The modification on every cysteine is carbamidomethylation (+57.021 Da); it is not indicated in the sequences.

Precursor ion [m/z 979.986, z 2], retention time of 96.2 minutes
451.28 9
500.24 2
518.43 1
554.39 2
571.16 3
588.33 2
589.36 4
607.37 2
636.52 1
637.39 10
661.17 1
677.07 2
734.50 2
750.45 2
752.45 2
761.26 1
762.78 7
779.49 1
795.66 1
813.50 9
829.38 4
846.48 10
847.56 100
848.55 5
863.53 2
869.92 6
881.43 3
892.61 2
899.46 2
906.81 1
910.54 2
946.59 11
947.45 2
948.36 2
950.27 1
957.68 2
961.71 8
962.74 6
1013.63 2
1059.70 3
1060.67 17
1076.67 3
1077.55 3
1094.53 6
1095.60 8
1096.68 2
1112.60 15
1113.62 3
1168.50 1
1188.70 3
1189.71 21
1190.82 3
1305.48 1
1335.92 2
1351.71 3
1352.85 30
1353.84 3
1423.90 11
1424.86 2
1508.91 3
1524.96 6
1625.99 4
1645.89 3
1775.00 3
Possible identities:
1. GYITTAYENVPLWHER[Label:13C(6)15N(4)] (firm)
PTMs: a heavy SILAC label on R16
Molecular formula: C84[13C]6H129N19[15N]4O26
Calculated monoisotopic mass: 1957.9562 Da
Share of listed intensity explained: 76%
Bond coverage: 13 of 15
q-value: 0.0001
Protein match: Adenylosuccinate lyase (purB, Q99SX9)
Taxon: Staphylococcus aureus
Neutral mass: 1957.957 Da
Assigned peaks:
451.28  y3
589.36  b6-H2O
607.37  b6
637.39  y4
750.45  y5
752.45  b7-H2O
813.50  y13^2
847.56  y6
848.55  y6 13C
881.43  b8-H2O
899.46  b8
946.59  y7
947.45  y7 13C
1060.67  y8
1094.53  b10-H2O
1095.60  b10-NH3
1096.68  b10-NH3 13C
1112.60  b10
1113.62  b10 13C
1189.71  y9
1190.82  y9 13C
1352.85  y10
1353.84  y10 13C
1423.90  y11
1424.86  y11 13C
1508.91  b13
1524.96  y12
1625.99  y13
1645.89  b14
1775.00  b15

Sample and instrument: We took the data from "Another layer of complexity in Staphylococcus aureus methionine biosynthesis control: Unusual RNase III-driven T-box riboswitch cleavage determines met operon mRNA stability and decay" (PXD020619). The sample comes from Staphylococcus aureus subsp. aureus str. Newman. The proteins were cleaved with trypsin. Note that fragmentation was by CID. Fragment m/z values are accurate only to about 0.5.